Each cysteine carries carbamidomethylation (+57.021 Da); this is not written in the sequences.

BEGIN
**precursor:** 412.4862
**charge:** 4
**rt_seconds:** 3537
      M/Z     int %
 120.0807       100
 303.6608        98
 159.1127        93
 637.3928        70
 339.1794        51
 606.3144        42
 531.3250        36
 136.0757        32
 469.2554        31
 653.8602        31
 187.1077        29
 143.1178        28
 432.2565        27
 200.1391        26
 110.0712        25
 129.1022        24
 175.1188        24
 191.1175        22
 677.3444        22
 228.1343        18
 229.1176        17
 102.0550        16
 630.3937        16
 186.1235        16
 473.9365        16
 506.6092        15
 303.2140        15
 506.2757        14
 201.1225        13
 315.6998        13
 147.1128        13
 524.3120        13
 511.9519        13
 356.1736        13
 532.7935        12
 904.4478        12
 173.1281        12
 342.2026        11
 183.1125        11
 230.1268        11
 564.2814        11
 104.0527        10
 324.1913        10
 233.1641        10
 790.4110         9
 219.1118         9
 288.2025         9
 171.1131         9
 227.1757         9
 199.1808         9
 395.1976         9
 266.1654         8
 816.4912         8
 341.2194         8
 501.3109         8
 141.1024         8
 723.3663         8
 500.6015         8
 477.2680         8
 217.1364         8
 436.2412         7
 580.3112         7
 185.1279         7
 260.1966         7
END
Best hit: LNIIRDYEVVEKR (firm)
Formula: C73H123N21O22
Mass error: +0.3 ppm
Intensity explained: 24%
Backbone bonds with an ion: 8 of 12
Protein: Aspartate carbamoyltransferase regulatory chain (pyrI, A0A139LID5)
Protein positions: 84-96
Taxon: Bacteroides intestinalis
Measured neutral mass: 1645.916 Da
Ion assignments: 102.06 imm. E; 136.08 imm. Y; 175.12 y(1); 200.14 a(2); 228.13 b(2); 266.17 y(4)^2; 303.21 y(2); 315.70 y(5)^2; 324.19 b(3)-17; 341.22 b(3); 432.26 y(3); 436.24 y(10)^3; 473.94 y(11)^3; 511.95 y(12)^3; 531.33 y(4); 630.39 y(5); 653.86 y(10)^2

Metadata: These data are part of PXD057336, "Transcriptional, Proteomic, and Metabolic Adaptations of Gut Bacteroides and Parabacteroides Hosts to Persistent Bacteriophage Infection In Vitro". Enzyme: trypsin. Spectra were acquired by HCD fragmentation; the instrument was Orbitrap Exploris 480.